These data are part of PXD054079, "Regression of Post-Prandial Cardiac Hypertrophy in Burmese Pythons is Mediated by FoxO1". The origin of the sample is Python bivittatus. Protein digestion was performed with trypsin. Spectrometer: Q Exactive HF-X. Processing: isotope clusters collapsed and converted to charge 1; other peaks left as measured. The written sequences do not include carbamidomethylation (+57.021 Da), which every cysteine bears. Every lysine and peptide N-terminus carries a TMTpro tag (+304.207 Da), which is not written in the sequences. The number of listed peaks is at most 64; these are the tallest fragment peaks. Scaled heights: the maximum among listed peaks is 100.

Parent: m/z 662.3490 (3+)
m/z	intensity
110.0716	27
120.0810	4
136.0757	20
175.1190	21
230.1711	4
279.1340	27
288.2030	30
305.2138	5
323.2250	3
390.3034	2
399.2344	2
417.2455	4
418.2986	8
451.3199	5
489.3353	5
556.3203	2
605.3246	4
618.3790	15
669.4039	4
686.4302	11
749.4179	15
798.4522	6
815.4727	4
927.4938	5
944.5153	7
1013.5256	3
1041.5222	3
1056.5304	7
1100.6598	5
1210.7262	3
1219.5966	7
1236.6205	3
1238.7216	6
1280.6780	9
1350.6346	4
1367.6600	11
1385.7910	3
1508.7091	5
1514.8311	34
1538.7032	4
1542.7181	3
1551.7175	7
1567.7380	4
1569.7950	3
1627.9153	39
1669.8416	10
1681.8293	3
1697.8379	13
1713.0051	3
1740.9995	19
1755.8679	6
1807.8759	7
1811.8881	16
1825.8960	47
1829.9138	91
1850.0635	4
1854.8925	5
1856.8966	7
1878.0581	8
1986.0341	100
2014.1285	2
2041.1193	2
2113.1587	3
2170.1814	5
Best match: IAEMYEEELRELR (confidence 99%)
Modified residues: only the fixed ones
Formula: C80[13C]7H142N20[15N]2O28S
Error: -0.4 ppm
Intensity explained: 31%
Protein's organism: Python bivittatus
Neutral mass: 1984.025 Da
Residues the ladder does not order: Y5-E6, L9-R10
Annotated peaks:
  136.08 immonium Y
  175.12 y1
  288.20 y2
  305.21 cleaved tag
  390.30 a1
  399.23 y3-H2O
  417.25 y3
  418.30 b1
  489.34 b2
  556.32 y4-NH3
  618.38 b3
  669.40 y5-NH3
  686.43 y5
  749.42 b4
  798.45 y6-NH3
  815.47 y6
  927.49 y7-NH3
  944.52 y7
  1013.53 a6
  1041.52 b6
  1056.53 y8-NH3
  1219.60 y9-NH3
  1236.62 y9
  1350.63 y10-NH3
  1367.66 y10
  1567.74 y12
  1669.84 a11
  1697.84 b11